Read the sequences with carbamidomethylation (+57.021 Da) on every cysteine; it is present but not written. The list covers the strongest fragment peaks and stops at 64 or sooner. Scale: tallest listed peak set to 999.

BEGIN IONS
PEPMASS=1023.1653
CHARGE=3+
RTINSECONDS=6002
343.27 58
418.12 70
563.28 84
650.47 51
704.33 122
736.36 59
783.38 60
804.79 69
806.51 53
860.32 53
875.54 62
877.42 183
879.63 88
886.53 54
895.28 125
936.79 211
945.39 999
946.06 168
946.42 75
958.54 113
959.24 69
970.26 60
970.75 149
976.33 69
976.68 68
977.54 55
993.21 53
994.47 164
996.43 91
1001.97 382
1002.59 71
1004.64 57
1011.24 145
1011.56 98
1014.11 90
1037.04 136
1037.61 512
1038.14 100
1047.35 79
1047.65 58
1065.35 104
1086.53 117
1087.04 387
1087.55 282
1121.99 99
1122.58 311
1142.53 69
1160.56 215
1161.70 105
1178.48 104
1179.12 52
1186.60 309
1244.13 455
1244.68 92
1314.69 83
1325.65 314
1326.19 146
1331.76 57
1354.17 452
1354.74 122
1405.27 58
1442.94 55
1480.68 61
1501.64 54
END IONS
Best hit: GTTTGYDQAVALPALQAGGDESLFAEN(deam)NKK
Confidence: 45%
Other possibilities: GTTTGYDQAVALPALQAGGDESLFAENN(deam)KK, probability 40%
The doubt is over which residue is modified.
From protein: Uncharacterized protein (AB1Y20_017967, A0AB34JM48)
Species: Prymnesium parvum
Neutral mass: 3066.474 Da
Assigned peaks for the leading candidate: 704.33 y6; 1480.68 y14; 804.79 y15++ +Q; 945.39 y18++ +PAL; 1001.97 y19++ +L; 1037.61 y20++ +A; 1087.04 y21++ +V; 1122.58 y22++ +A; 1186.60 y23++ +Q; 1244.13 y24++ +D; 1325.65 y25++ +Y; 1354.17 y26++ +G; 970.75 y28+++ +TT; 418.12 b5; 895.28 b9; 994.47 b10 +V; 1065.35 b11 +A; 1178.48 b12 +L; 993.21 y19-H2O++; 343.27 b4-H2O; 563.28 b6-H2O; 877.42 b9-H2O; 976.33 b10-H2O; 1047.35 b11-H2O; 1160.56 b12-H2O; 1161.70 b12-H2O M+1

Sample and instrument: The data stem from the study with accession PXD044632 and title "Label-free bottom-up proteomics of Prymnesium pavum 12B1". The sample comes from Prymnesium parvum. Proteins were proteolysed with trypsin. Instrument used: Orbitrap Fusion. Fragmentation used: CID. The fragment scans are low resolution (about ±0.5 m/z).